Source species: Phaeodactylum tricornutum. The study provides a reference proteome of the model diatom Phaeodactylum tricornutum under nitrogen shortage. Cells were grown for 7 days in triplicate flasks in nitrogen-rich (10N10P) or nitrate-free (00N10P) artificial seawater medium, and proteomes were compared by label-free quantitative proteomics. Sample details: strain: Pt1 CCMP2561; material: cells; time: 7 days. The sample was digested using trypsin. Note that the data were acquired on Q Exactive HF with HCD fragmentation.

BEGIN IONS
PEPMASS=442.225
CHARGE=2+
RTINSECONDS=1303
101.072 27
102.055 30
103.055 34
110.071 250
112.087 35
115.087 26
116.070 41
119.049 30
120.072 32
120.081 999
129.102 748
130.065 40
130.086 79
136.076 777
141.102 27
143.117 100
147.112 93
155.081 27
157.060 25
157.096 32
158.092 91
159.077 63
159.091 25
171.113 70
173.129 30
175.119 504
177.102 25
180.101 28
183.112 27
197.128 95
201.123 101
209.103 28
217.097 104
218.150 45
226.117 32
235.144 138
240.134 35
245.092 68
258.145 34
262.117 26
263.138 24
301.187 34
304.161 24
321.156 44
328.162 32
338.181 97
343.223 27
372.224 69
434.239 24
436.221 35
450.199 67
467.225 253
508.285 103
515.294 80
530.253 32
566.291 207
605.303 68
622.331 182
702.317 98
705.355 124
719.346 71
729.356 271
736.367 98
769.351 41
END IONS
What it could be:
  FNNGLYR, strong, 95%
Modifications: none
Bond coverage: 5 of 6
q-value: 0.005
Source protein: Photosystem II extrinsic protein U, chloroplastic (psbU, Q84XB6)
Residues the ladder does not order: G4-L5
Peak assignments: imm R-NH3 (112.087), imm F (120.081), imm Y (136.076), internal GL-CO (143.117), y1-NH3 (158.092), internal GL (171.113), y1 (175.119), b2-NH3 (245.092), b2 (262.117), y2-NH3 (321.156), y2 (338.181), y3-NH3 (434.239), y4 (508.285), y5-NH3 (605.303), y5 (622.331), y6-NH3 (719.346), y6 (736.367)